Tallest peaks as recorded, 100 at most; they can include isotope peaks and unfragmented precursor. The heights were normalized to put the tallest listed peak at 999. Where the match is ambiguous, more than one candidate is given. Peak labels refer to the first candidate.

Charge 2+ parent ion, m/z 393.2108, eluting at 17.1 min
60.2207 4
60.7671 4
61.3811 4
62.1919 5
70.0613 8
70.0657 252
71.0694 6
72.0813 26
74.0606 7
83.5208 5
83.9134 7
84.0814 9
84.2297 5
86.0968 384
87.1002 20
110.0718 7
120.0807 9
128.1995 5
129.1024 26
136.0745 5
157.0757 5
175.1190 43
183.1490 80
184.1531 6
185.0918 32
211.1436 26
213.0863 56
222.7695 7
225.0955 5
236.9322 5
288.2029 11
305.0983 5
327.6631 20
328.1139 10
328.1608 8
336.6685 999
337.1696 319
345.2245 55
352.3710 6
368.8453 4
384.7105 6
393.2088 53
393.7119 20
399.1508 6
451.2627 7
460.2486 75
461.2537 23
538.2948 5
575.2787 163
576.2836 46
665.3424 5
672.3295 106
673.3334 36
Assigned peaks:
175.12 → y1
345.22 → y3
460.25 → y4
575.28 → y5
672.33 → y6
336.67 → y6++
211.14 → b2
327.66 → y6-H2O++
183.15 → a2
393.21 → precursor++
185.09 → internal PD-CO
213.09 → internal PD
328.11 → internal PDD
399.15 → internal PDDA
70.07 → imm P
72.08 → imm V
86.10 → imm L/I
71.07 → imm P isotope
87.10 → imm L/I isotope
184.15 → a2 isotope
337.17 → y6++ isotope
393.71 → precursor++ isotope
461.25 → y4 isotope
576.28 → y5 isotope
673.33 → y6 isotope
Proposed peptide: LPDDAVR
Est. probability: 99%
PTMs: none | Formula: C33H56N10O12 | Monoisotopic mass: 784.4079 Da | Precursor error: -1.1 ppm | Matched intensity: 94% | Bonds covered: 5 of 6 | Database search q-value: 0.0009 | Precursor neutral mass: 784.407 Da | Residues the ladder does not order: A5-V6

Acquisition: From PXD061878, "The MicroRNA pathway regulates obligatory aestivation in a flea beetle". Species sampled: Psylliodes chrysocephalus. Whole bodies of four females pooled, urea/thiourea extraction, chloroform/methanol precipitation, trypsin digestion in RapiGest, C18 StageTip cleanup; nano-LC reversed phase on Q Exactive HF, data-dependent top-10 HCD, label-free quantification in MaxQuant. Conditions of this sample: material: whole body, adult females (pool of 4). The protein sample was treated with trypsin for digestion. The fragments were produced by HCD.